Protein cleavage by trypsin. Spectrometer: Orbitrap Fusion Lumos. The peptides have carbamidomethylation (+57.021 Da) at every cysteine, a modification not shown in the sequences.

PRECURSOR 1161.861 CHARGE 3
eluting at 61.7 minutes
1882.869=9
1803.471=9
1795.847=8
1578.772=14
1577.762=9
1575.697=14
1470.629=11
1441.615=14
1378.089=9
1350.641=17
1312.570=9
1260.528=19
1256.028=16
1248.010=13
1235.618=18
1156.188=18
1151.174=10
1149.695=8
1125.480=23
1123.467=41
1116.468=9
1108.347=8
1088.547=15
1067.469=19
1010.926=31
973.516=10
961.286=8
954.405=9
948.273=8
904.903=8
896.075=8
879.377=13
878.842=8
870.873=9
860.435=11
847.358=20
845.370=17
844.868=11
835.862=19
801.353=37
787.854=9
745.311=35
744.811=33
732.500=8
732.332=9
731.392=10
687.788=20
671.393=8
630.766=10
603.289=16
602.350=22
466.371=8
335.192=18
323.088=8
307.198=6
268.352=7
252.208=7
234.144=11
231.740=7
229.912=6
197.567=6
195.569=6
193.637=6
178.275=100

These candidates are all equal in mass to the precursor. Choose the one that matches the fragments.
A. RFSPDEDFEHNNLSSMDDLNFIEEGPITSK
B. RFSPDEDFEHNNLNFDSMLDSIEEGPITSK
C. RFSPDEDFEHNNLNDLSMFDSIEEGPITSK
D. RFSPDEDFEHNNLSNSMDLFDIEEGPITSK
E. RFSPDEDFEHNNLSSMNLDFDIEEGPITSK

It's E: RFSPDEDFEHNNLSSMNLDFDIEEGPITSK.

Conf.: 99%
Ions assigned: 234.144 [y2], 335.192 [y3], 602.350 [y6], 731.392 [y7], 860.435 [y8], 973.516 [y9], 1088.547 [y10], 1235.618 [y11], 1350.641 [y12], 1577.762 [y14], 1795.847 [y16], 1882.869 [y17], 603.289 [b5], 732.332 [b6], 847.358 [b7], 1123.467 [b9], 1260.528 [b10], 630.766 [b10²⁺], 687.788 [b11²⁺], 744.811 [b12²⁺], 801.353 [b13²⁺], 844.868 [b14²⁺], 1010.926 [b17²⁺], 1067.469 [b18²⁺], 1256.028 [b21²⁺], 1312.570 [b22²⁺], 1441.615 [b24²⁺], 835.862 [b14-H2O²⁺], 879.377 [b15-H2O²⁺], 1116.468 [b19-NH3²⁺], 1156.188 [precursor-NH3³⁺], 745.311 [b12²⁺ iso1], 845.370 [b14²⁺ iso1], 1578.772 [y14 iso1]